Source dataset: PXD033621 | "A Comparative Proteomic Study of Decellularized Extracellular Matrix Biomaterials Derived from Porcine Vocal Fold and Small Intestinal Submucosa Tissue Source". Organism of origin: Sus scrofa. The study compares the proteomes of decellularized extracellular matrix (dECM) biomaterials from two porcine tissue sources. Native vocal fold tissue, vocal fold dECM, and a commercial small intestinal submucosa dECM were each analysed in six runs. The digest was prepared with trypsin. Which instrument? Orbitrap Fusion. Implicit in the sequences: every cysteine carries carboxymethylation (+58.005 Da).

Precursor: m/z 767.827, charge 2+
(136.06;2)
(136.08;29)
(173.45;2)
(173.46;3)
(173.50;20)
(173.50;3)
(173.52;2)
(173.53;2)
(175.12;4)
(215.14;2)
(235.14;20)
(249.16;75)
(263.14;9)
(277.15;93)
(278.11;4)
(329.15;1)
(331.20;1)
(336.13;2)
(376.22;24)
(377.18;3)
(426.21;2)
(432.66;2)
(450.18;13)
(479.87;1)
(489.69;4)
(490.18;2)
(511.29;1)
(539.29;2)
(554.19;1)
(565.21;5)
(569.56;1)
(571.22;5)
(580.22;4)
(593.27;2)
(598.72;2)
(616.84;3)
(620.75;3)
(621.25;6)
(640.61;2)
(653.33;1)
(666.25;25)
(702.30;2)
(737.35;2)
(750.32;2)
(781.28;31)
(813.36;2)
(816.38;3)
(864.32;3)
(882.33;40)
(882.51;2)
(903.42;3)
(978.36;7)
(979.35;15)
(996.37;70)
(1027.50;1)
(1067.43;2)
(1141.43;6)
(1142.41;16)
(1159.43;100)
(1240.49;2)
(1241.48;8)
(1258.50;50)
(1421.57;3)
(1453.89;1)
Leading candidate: LYVYNTDTDNCR - near certain
Modified residues: only the fixed ones
Formula: C64H95N17O25S
Theoretical neutral mass: 1533.6406 Da
Explained intensity: 90%
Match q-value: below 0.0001
Measured neutral mass: 1533.639 Da
Order taken from the database: none
What each peak is: 1159.43 -> y9; 277.15 -> b2; 249.16 -> a2; 996.37 -> y8; 1258.50 -> y10; 882.33 -> y7; 781.28 -> y6; 136.08 -> imm. Y; 666.25 -> y5; 376.22 -> b3; 235.14 -> int(YV-CO); 1142.41 -> y9-NH3; 979.35 -> y8-NH3; 450.18 -> y3; 263.14 -> int(YV); 1241.48 -> y10-NH3; 978.36 -> y8-H2O; 1141.43 -> y9-H2O; 621.25 -> y10-NH3²⁺; 565.21 -> y4; 571.22 -> y9-H2O²⁺; 278.11 -> int(YN); 175.12 -> y1; 580.22 -> y9²⁺; 489.69 -> y8-H2O²⁺; 864.32 -> y7-H2O; 1421.57 -> y11; 377.18 -> int(VYN); 620.75 -> y10-H2O²⁺; 1240.49 -> y10-H2O; 336.13 -> y2; 737.35 -> b6-NH3; 432.66 -> y7-H2O²⁺; 539.29 -> b4; 426.21 -> int(YVY); 653.33 -> b5; 511.29 -> a4